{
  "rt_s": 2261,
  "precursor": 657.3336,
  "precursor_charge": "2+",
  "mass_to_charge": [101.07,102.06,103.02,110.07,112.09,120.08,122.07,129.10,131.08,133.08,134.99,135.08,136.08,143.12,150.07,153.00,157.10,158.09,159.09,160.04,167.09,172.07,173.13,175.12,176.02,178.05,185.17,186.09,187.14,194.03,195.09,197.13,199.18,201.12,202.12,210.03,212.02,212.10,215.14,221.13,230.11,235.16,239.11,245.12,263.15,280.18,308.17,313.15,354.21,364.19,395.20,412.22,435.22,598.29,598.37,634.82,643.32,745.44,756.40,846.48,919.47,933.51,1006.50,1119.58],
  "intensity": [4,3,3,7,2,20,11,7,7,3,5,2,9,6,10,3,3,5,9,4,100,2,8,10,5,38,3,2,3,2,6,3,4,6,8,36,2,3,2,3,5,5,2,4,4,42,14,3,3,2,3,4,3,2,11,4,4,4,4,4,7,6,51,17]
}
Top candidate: H(+57.02)ISYIAYFSR
Certainty: more likely than not, 75%
Alternative assignments: (+57.02)-HISYIAYFSR - less likely, 15%
Positional isomers that this scan does not fully resolve.
Measured neutral mass: 1312.653 Da
Peak labels, taking the likeliest candidate: imm. H = 110.07, imm. R-NH3 = 112.09, imm. F = 120.08, imm. Y = 136.08, y1-NH3 = 158.09, a1 = 167.09, int IS-CO = 173.13, y1 = 175.12, int IS = 201.12, y2-NH3 = 245.12, a2 = 280.18, b2 = 308.17, int ISY = 364.19, b3 = 395.20, int SYIA = 435.22, y5 = 643.32, y6 = 756.40, y7 = 919.47, y8 = 1006.50, y9 = 1119.58

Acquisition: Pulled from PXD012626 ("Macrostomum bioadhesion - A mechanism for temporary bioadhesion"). Species: Macrostomum lignano. Sample conditions: strain: DV1; material: adhesive footprints. The protease here was trypsin. Acquisition: HCD on Q Exactive.